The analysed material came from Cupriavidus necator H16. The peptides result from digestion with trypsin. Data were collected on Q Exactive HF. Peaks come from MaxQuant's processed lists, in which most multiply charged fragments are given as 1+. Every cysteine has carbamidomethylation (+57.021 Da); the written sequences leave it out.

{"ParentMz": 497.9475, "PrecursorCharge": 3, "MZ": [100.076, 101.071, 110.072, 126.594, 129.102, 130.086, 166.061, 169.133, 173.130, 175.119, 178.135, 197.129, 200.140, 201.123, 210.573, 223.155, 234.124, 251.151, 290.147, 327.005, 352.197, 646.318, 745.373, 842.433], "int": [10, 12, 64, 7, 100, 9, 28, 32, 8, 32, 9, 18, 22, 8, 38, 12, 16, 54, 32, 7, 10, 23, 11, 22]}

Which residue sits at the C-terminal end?
R = arginine.

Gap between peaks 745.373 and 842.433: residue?
Between the peaks lies a gap of 97.060, matching proline (P), for which the residue mass is 97.053.

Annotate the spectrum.
m/z 175.12: y1 +R
m/z 290.15: y2 +D
m/z 646.32: y6
m/z 745.37: y7 +V
m/z 842.43: y8 +P
m/z 251.15: b2 +LH
m/z 352.20: b3 +T
m/z 223.16: a2
m/z 169.13: int(PV-CO)
m/z 173.13: int(TV-CO)
m/z 197.13: int(PV)
m/z 200.14: int(AK)
m/z 201.12: int(TV)
m/z 110.07: immonium H

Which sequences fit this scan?
LHTVAKPVAAVDDR (99%)

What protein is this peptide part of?
Peptide deformylase (def, Q0K5G5), residues 14 to 27.

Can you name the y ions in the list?
y1, y2, y6, y7 and y8.

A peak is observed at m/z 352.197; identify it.
The annotation at m/z 352.197 is b3, which stands for the first 3 residues (LHT), charge 1+.